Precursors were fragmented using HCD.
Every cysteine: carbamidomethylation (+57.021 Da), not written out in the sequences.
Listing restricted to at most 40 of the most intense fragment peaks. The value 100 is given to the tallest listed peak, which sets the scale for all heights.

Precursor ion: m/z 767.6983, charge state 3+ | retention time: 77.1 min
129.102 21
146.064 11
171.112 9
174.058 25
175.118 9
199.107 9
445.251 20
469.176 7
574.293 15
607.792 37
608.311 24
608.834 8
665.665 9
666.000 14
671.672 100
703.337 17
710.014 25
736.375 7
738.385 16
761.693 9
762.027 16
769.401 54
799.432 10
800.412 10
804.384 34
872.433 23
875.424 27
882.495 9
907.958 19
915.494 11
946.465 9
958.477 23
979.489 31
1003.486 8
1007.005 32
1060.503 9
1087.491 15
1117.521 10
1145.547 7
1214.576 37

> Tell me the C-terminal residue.
Arginine, symbol R.

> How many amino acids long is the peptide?
The peptide is 23 residues long.

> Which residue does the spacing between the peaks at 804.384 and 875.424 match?
Taking the difference yields 71.040, in agreement with alanine (A), residue mass 71.037.

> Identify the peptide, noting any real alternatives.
{"[Acetyl]-MDPTAGSKKEPGGGAATEEGVNR": "firm, 99%"}

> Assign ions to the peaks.
y1 = 175.12, y4 = 445.25, y5 = 574.29, y6 = 703.34, y7 = 804.38, y8 = 875.42, y9 = 946.47, y10 = 1003.49, y11 = 1060.50, y12 = 1117.52, y13 = 1214.58, y13(2+) = 607.79, y16(2+) = 800.41, y18(2+) = 872.43, y19(2+) = 907.96, y21(2+) = 1007.01, y21(3+) = 671.67, y22(3+) = 710.01, b1 = 174.06, b9 = 958.48, b4-H2O = 469.18, a1 = 146.06, precursor-H2O(3+) = 761.69, precursor-NH3(3+) = 762.03, internal PT-CO = 171.11, internal PT = 199.11